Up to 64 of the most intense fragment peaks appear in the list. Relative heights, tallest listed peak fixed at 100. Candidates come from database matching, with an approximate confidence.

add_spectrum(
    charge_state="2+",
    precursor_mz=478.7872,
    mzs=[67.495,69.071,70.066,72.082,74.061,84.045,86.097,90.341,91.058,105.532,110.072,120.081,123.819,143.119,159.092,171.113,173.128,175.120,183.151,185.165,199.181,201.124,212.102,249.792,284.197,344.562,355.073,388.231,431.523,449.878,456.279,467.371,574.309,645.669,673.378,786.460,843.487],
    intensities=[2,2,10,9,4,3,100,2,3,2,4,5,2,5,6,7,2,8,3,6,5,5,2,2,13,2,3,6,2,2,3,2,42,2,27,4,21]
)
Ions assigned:
175.12 y1+ +R
388.23 y3+ +NV
574.31 y4+ +W
673.38 y5+ +V
786.46 y6+ +L
843.49 y7+ +G
171.11 b2+ +LG
284.20 b3+ +L
143.12 a2+
72.08 imm V
86.10 imm L/I
159.09 imm W
Peptide: LGLVWNVR
P(correct): 0.99
PTMs: none; Elemental formula: C45H73N13O10; Precursor mass error: -0.5 ppm

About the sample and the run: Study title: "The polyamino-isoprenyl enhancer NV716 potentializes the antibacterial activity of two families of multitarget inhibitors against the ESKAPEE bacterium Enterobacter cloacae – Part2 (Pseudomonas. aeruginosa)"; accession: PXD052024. Sample species: Pseudomonas aeruginosa BWHPSA046. Sample conditions: strain: PAO1; material: total cell lysate; extract: streptavidin enrichment of desthiobiotin-clicked proteins. Digestion: trypsin. Recorded on Q Exactive Plus. The peak lists were processed by MaxQuant, which moves fragments of known charge to their 1+ m/z.